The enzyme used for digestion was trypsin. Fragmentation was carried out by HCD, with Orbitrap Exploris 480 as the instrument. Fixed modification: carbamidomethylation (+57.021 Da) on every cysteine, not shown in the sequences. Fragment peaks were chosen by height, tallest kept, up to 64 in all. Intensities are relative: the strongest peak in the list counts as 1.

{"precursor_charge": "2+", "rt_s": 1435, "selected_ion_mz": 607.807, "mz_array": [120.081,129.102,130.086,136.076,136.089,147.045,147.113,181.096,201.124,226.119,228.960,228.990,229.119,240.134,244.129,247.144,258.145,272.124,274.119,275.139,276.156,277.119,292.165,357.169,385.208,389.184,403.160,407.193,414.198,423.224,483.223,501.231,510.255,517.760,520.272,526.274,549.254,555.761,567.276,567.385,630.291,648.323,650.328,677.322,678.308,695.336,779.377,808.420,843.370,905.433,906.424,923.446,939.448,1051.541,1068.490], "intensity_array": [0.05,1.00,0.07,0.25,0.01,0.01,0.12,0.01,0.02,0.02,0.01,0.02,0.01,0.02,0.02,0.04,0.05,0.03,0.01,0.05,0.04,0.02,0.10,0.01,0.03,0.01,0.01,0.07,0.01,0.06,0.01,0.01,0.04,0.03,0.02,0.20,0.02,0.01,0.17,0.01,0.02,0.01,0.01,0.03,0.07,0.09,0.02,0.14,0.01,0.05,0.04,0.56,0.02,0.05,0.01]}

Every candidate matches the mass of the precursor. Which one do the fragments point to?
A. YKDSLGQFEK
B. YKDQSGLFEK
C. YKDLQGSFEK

C fits best. The number of matched b and y ions is 11 for A, 11 for B and 15 for C.

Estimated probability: 99%
Matched peaks:
- y1-H2O, 129.102
- y8, 923.446
- Imm-Y, 136.076
- y9++, 526.274
- y5, 567.276
- y7, 808.420
- y1, 147.113
- b2, 292.165
- y6, 695.336
- b3, 407.193
- y6-NH3, 678.308
- y1-NH3, 130.086
- y3, 423.224
- y9, 1051.541
- y8-H2O, 905.433
- b2-NH3, 275.139
- Imm-F, 120.081
- y2-H2O, 258.145
- y8-NH3, 906.424
- y2, 276.156
- y4, 510.255
- y9-NH3++, 517.760
- y6-H2O, 677.322
- DL-CO internal, 201.124
- FE internal, 277.119
- b4, 520.272
- b8, 939.448
- KD internal, 244.129
- DL internal, 229.119
- b3-H2O, 389.184
- b9, 1068.490
- DLQG internal, 414.198